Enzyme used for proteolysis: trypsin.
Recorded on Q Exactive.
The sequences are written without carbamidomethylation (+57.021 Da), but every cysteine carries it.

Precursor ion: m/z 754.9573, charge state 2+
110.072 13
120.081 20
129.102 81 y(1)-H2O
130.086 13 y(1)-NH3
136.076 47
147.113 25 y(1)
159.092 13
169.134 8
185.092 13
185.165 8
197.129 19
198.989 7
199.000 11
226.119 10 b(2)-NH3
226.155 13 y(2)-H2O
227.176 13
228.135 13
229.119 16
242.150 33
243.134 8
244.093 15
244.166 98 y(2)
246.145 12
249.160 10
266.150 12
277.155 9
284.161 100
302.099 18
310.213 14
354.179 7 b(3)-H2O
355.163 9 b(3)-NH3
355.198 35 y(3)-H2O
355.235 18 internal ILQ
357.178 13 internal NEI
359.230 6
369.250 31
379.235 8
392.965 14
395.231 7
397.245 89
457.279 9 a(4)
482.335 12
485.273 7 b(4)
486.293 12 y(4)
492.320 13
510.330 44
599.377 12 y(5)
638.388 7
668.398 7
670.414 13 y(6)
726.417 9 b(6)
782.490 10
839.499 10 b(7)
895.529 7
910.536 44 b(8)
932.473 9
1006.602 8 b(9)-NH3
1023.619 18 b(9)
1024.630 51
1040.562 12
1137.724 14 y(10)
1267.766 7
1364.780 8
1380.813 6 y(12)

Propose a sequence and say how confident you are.
KNEILQLAILEPK (confidence 0.99)

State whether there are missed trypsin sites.
The missed-cleavage count is 1, with no cut after K1.

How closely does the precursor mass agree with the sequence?
+1.8 ppm, based on a calculated m/z of 754.9560.

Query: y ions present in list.
y1, y2, y4, y5, y6, y10 and y12.

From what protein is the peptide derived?
Component of SufBCD complex, ATP-binding component of ABC superfamily (sufC, A0A0B7GTI4, Treponema phagedenis), residues 152 to 164.